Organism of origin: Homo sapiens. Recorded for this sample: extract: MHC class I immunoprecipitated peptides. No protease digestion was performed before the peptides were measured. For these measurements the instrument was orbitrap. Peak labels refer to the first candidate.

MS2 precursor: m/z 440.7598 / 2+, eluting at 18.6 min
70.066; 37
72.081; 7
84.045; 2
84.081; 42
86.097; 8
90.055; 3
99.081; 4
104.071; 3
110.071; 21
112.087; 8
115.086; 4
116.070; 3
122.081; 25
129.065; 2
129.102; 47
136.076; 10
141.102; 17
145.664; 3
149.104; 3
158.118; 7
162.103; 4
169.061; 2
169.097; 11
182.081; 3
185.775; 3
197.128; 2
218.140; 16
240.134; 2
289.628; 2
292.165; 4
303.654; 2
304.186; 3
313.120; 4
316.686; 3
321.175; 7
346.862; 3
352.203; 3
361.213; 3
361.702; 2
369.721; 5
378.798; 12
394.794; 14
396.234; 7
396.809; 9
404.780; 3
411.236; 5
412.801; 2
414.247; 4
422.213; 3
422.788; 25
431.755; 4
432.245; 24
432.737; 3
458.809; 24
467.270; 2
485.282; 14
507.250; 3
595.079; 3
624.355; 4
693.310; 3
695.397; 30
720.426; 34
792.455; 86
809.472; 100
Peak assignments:
* 70.066 = imm(P)
* 90.055 = y1
* 112.087 = imm(R-NH3)
* 141.102 = a2
* 169.097 = b2
* 240.134 = b3
* 352.203 = b7-NH3++
* 396.234 = b4
* 414.247 = y4
* 431.755 = prec-H2O++
* 432.245 = prec-NH3++
* 467.270 = b5
* 485.282 = y5
* 624.355 = y6-NH3
* 695.397 = y7-NH3
* 720.426 = b7
* 792.455 = y8-NH3
* 809.472 = y8
Best hit: APARAPRAA
Assignment confidence: near certain, 99%
Calculated mass: 879.5039 Da; Error: +1.3 ppm; Intensity explained: 52%; Backbone bonds with an ion: 7 of 8; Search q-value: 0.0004; Measured neutral mass: 879.505 Da